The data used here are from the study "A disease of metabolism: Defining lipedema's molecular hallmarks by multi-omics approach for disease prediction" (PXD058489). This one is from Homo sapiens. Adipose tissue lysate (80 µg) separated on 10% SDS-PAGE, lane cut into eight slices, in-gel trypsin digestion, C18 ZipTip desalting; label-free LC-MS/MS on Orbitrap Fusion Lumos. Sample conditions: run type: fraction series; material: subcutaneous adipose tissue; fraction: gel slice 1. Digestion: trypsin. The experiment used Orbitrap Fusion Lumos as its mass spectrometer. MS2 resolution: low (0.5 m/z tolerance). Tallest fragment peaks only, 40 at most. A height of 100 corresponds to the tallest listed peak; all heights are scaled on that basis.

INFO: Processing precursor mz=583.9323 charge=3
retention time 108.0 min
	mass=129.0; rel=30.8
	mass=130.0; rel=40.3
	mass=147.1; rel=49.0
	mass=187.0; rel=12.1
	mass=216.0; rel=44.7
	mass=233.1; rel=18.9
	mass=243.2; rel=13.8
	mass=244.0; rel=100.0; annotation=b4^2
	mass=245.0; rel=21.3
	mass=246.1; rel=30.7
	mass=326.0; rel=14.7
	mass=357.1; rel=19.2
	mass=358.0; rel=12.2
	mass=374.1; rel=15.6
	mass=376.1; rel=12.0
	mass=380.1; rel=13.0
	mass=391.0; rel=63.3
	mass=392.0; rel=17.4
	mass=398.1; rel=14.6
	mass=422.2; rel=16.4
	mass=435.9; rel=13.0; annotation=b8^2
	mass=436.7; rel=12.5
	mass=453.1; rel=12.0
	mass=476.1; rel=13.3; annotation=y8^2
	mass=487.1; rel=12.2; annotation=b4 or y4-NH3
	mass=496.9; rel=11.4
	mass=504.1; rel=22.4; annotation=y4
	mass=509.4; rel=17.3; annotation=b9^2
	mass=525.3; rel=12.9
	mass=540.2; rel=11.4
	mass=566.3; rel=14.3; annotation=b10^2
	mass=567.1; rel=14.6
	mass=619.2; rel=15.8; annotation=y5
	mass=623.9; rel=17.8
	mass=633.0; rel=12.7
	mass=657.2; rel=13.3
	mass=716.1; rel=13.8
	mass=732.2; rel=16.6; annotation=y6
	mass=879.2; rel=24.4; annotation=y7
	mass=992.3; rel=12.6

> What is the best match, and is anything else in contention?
{"ELEDPESAM(ox)LDTLDR": "98%"}

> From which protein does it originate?
Spermatogenesis-associated serine-rich protein 2 (SPATS2, Q86XZ4), residues 160 to 174.